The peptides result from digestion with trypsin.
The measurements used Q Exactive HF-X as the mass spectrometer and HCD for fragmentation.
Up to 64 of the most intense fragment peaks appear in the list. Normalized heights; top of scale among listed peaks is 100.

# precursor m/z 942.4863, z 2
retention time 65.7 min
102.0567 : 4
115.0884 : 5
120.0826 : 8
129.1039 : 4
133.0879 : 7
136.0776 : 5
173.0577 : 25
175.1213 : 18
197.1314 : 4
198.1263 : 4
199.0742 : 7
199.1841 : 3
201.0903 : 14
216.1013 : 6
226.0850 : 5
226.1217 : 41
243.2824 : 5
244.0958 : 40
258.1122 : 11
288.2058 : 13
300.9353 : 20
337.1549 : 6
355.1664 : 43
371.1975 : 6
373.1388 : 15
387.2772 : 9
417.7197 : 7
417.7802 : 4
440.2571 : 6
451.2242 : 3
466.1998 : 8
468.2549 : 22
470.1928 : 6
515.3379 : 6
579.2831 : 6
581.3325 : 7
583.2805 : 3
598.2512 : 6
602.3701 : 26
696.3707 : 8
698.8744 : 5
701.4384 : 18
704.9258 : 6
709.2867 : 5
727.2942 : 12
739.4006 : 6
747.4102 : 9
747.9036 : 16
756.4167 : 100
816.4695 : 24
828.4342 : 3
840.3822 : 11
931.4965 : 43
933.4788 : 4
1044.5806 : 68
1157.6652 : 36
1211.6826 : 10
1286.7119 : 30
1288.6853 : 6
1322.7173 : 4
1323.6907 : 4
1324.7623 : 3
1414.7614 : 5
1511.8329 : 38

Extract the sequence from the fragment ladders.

The 2+ precursor ion, m/z 942.4863, has neutral mass 1882.958 Da.

Take water plus a proton (19.018) as the start and read the y series from the C-terminus:
y1 175.1213: +156.1035 = R
y2 288.2058: +113.0845 = L/I
y3 387.2772: +99.0714 = V
y4 515.3379: +128.0607 = Q
y5 602.3701: +87.0322 = S
y6 701.4384: +99.0683 = V
y7 816.4695: +115.0311 = D
y8 931.4965: +115.0270 = D
y9 1044.5806: +113.0841 = L/I
y10 1157.6652: +113.0846 = L/I
y11 1286.7119: +129.0467 = E
y12 1414.7614: +128.0495 = Q
y13 1511.8329: +97.0715 = P
Delta (MH+ - last y): 372.13 = a gap, not read here

We read the b series from the N-terminus, starting from a proton (1.007):
b2 173.0577: +172.0504 = a mass that would fit D + G
b3 244.0958: +71.0381 = A
b4 373.1388: +129.0430 = E
b5 470.1928: +97.0540 = P
b6 598.2512: +128.0584 = Q
b7 727.2942: +129.0430 = E
b8 840.3822: +113.0880 = L/I

These singly charged ions give only part of the sequence: {172.0504}AEPQELLDDVSQVLR. L is written for L/I.

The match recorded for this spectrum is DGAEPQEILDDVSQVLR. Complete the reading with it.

Gap 172.0504 -> DG (172.048)
Whole peptide: calculated 1882.927 Da, measured 1882.958.

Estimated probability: 99%
Assigned peaks: imm E = 102.0567, b2 = 173.0577, y1 = 175.1213, int PQ-CO = 198.1263, int AE = 201.0903, a3 = 216.1013, b3-H2O = 226.0850, int PQ = 226.1217, b3 = 244.0958, int QE = 258.1122, y2 = 288.2058, int EPQ-H2O = 337.1549, int EPQ = 355.1664, int QEI = 371.1975, b4 = 373.1388, y3 = 387.2772, b5 = 470.1928, y4 = 515.3379, int PQEIL = 581.3325, b6 = 598.2512, y5 = 602.3701, y6 = 701.4384, b7-H2O = 709.2867, b7 = 727.2942, y13-H2O(2+) = 747.4102, y13-NH3(2+) = 747.9036, y13(2+) = 756.4167, y7 = 816.4695, b8 = 840.3822, y8 = 931.4965, prec-H2O(2+) = 933.4788, y9 = 1044.5806, y10 = 1157.6652, y11 = 1286.7119, y12 = 1414.7614, y13 = 1511.8329